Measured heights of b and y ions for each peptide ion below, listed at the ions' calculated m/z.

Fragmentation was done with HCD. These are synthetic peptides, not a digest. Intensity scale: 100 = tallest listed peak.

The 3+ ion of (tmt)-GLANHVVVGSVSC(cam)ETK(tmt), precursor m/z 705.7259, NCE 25
361.711 82 b5 2+
376.276 14 y1
411.245 96 b6 2+
427.218 4 y5 2+
460.779 100 b7 2+
477.323 18 y2
510.314 46 b8 2+
538.824 25 b9 2+
582.340 21 b10 2+
585.356 11 b4
598.313 4 y9 2+
606.366 14 y3
631.875 7 b11 2+
675.391 18 b12 2+
722.415 11 b5
766.397 21 y4
819.927 7 b14 2+
821.483 7 b6
853.429 71 y5
920.552 7 b7
952.497 11 y6
1039.529 18 y7
1096.551 46 y8
1195.619 32 y9
1294.687 29 y10

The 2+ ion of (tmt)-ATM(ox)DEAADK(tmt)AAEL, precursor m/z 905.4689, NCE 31
301.207 52 b1
402.255 25 b2
549.290 7 b3
664.317 35 b4
704.363 27 b9 2+
739.882 44 b10 2+
760.477 100 y5
775.400 45 b11 2+
793.360 11 b5
839.922 75 b12 2+
875.504 14 y6
935.434 5 b7
946.541 12 y7
1017.578 15 y8
1050.461 29 b8
1146.620 29 y9
1261.647 8 y10
1408.683 2 y11
1509.730 4 y12

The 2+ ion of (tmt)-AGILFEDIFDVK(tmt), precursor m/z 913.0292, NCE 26
376.276 25 y1
471.313 25 b3
475.344 100 y2
584.397 25 b4
850.524 25 y5
975.535 50 b7
1350.714 50 b10

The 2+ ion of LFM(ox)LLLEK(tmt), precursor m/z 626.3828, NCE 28
261.160 5 b2
376.276 35 y1
408.195 40 b3
496.307 12 y6 2+
505.318 74 y2
521.279 31 b4
569.841 3 y7 2+
618.402 100 y3
634.363 28 b5
731.486 41 y4
747.447 8 b6
844.570 21 y5
876.490 2 b7
991.606 4 y6

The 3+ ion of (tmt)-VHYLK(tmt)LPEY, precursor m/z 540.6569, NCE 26
182.081 2 y1
233.652 2 b2 2+
311.124 1 y2
315.184 7 b3 2+
329.239 2 b1
371.726 4 b4 2+
408.177 33 y3
466.298 12 b2
521.261 6 y4
550.355 40 b5 2+
577.837 2 y7 2+
606.897 100 b6 2+
629.361 4 b3
719.945 7 b8 2+
878.518 7 y5
991.603 2 y6

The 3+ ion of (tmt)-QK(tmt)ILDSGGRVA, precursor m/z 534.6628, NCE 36
189.123 8 y2
358.247 45 b2 2+
414.789 45 b3 2+
459.267 5 y5
471.331 25 b4 2+
528.845 100 b5 2+
546.299 67 y6
572.361 10 b6 2+
600.871 8 b7 2+
629.382 12 b8 2+
661.326 12 y7
774.410 15 y8
887.495 5 y9

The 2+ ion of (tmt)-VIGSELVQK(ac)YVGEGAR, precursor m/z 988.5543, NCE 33
175.119 20 y1
246.156 2 y2
303.178 35 y3
329.239 100 b1
432.220 3 y4
442.323 45 b2
489.242 17 y5
499.344 15 b3
586.376 8 b4
588.310 8 y6
613.371 7 b9 2+
715.419 20 b5
751.373 9 y7
828.503 16 b6
921.479 7 y8
927.571 17 b7
1049.537 9 y9
1055.630 6 b8
1148.606 5 y10
1225.735 4 b9
1261.690 4 y11
1388.799 2 b10
1477.765 2 y13
1534.786 5 y14
1647.870 4 y15

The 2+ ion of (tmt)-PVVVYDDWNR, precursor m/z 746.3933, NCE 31
175.119 25 y1
289.162 4 y2
327.223 3 b1
426.291 35 b2
475.241 100 y3
525.360 40 b3
590.268 55 y4
624.428 30 b4
705.295 3 y5
787.492 7 b5
868.358 8 y6
902.518 26 b6
967.427 10 y7
1017.545 38 b7
1066.495 9 y8
1165.564 3 y9
1203.625 2 b8
1317.668 4 b9

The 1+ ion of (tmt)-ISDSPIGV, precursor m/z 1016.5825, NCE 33
288.192 1 y3
343.254 30 b1
385.245 9 y4
430.286 13 b2
472.277 2 y5
545.313 100 b3
632.345 49 b4
729.398 7 b5
842.482 16 b6
899.504 10 b7

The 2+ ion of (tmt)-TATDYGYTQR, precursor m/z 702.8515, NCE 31
175.119 22 y1
303.178 3 y2
331.218 12 b1
402.255 9 b2
503.303 6 b3
618.330 84 b4
624.310 6 y5
781.393 12 b5
787.373 100 y6
838.414 31 b6
902.400 9 y7
1001.478 22 b7
1003.448 12 y8
1074.485 22 y9
1102.525 9 b8
1230.584 9 b9

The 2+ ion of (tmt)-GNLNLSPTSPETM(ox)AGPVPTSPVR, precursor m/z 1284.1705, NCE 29
175.119 11 y1
371.240 5 y3
401.235 11 b2
458.272 11 y4
514.319 16 b3
628.362 42 b4
656.373 42 y6
741.446 58 b5
828.478 100 b6
852.494 5 y8
909.515 16 y9
980.552 11 y10
1026.578 16 b8
1113.610 32 b9
1228.635 11 y12
1339.706 11 b11
1454.731 16 y14
1541.763 5 y15
1658.826 5 b14
1715.847 5 b15
1739.863 37 y17
1826.895 16 y18
1911.968 11 b17

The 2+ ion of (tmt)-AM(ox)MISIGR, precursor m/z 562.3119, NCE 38
175.119 100 y1
232.140 18 y2
301.207 45 b1
345.224 10 y3
432.257 20 y4
448.243 13 b2
545.341 19 y5
579.283 26 b3
676.381 21 y6
692.367 15 b4
779.399 27 b5

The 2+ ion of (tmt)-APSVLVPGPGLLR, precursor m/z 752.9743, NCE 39
175.119 25 y1
288.203 3 y2
301.207 100 b1
398.260 4 b2
485.292 8 b3
554.348 1 y11 2+
555.361 4 y5
584.361 20 b4
612.383 3 y6
697.445 33 b5
709.436 43 y7
796.513 28 b6
808.504 9 y8
921.588 9 y9
950.587 2 b8
1020.656 3 y10
1107.688 3 y11
1204.741 41 y12